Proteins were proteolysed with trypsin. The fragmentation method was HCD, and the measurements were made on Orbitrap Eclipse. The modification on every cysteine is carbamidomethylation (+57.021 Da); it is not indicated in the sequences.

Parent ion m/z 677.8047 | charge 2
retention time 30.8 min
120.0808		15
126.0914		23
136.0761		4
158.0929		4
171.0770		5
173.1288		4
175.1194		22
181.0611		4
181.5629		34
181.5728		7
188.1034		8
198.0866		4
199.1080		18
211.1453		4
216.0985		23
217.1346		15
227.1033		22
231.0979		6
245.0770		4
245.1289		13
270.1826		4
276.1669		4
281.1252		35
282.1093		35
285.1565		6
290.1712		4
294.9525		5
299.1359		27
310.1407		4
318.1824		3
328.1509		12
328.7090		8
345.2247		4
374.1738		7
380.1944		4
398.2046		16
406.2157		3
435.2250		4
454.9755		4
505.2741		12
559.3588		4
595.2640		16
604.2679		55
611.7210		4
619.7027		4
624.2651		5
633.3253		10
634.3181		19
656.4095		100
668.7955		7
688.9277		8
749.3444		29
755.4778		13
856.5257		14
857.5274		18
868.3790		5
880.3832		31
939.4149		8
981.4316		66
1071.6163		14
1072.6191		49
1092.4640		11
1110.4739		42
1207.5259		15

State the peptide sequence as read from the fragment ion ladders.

Precursor (2+) at m/z 677.8047: neutral mass 1353.595 Da.

The y ions, taken from the C-terminus, build up from water plus a proton (19.018):
y1 175.1194: +156.1016 = R
y2 276.1669: +101.0475 = T
y4 505.2741: +229.1072 = a gap, perhaps Q + T
y5 634.3181: +129.0440 = E
y6 749.3444: +115.0263 = D
y7 880.3832: +131.0388 = M
y8 981.4316: +101.0484 = T
y9 1110.4739: +129.0423 = E
y10 1207.5259: +97.0520 = P
Last y -> MH+ (whole peptide): 147.08 = F

b series, read from the N-terminus, beginning at a proton (1.007):
b2 245.1289: +244.1216 = a gap, perhaps F + P, or L/I + M
b3 374.1738: +129.0449 = E

These singly charged ions give only part of the sequence: FPETMDE[gap 229.1072]TR.

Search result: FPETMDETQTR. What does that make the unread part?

229.1072 Da is TQ, whose residues add up to 229.106.
The peptide's calculated mass is 1353.587 Da.

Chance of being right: 0.99
Peak identities: 175.1194 (y1+), 276.1669 (y2+), 505.2741 (y4+), 634.3181 (y5+), 749.3444 (y6+), 880.3832 (y7+), 981.4316 (y8+), 1110.4739 (y9+), 1207.5259 (y10+), 604.2679 (y10++), 245.1289 (b2+), 374.1738 (b3+), 158.0929 (y1-NH3+), 1092.4640 (y9-H2O+), 595.2640 (y10-H2O++), 217.1346 (a2+), 668.7955 (parent-H2O++), 310.1407 (PET-H2O internal), 328.1509 (PET internal), 120.0808 (immonium F)